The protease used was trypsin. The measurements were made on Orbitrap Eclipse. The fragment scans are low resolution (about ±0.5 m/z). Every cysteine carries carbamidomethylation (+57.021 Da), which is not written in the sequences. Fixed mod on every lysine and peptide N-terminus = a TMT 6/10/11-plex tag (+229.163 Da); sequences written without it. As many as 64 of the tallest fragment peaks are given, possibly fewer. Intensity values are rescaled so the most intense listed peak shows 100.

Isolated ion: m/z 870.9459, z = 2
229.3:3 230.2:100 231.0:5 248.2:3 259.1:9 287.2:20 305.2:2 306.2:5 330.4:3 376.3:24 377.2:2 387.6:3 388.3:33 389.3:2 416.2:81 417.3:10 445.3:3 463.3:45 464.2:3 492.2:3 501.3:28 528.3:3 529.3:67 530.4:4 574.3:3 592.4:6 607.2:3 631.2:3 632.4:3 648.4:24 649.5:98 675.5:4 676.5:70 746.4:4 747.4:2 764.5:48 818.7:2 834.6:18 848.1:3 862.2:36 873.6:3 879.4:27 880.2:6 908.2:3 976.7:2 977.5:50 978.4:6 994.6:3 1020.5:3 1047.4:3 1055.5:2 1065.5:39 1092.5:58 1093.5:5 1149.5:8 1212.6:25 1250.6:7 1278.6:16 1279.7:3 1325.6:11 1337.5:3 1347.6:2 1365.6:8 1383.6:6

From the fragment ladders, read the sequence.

The precursor is at m/z 870.9459, its charge is 2+, and its neutral mass is 1739.877 Da.

y series, C-terminal end first, starting from the mass of water plus a proton (19.018):
y1 376.3: +357.3 = K(+229.16)
y2 463.3: +87.0 = S
y3 592.4: +129.1 = E
y4 649.5: +57.1 = G
y5 764.5: +115.0 = D
y6 879.4: +114.9 = D
y7 1065.5: +186.1 = W
y8 1212.6: +147.1 = F
y9 1325.6: +113.0 = L/I
MH+ minus the last y ion: 415.3 = possibly W, or A + D, or E + G, or S + V, after taking off the terminal +229.16 (order not shown)

With a proton (1.007) as the starting point, the b ladder from the N-terminus reads:
b1 287.2: +286.2 = G with the terminal +229.16
b2 416.2: +129.0 = E
b3 529.3: +113.1 = L/I
b4 676.5: +147.2 = F
b6 977.5: +301.0 = possibly D + W (order not shown)
b7 1092.5: +115.0 = D
b8 1149.5: +57.0 = G
b9 1278.6: +129.1 = E
b10 1365.6: +87.0 = S
From: last b ion; to: whole peptide (MH+ - H2O); difference: 357.3 = K(+229.16)

matched_peptide = GELFWDDGESK; calculated_mass = 1739.877 Da. The masses do not tell L from I, so that choice is not read from the ladders.

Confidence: confident
Explained peaks:
259.1  a1
287.2  b1
376.3  y1
377.2  y1 M+1
388.3  a2
416.2  b2
417.3  b2 M+1
445.3  y2-H2O
463.3  y2
464.2  y2 M+1
501.3  a3
529.3  b3
530.4  b3 M+1
574.3  y3-H2O
592.4  y3
632.4  y4-NH3
648.4  a4
649.5  y4
676.5  b4
746.4  y5-H2O
764.5  y5
834.6  a5
862.2  p-H2O^2
879.4  y6
880.2  y6 M+1
977.5  b6
978.4  b6 M+1
1047.4  y7-H2O
1065.5  y7
1092.5  b7
1093.5  b7 M+1
1149.5  b8
1212.6  y8
1250.6  a9
1278.6  b9
1279.7  b9 M+1
1325.6  y9
1347.6  b10-H2O
1365.6  b10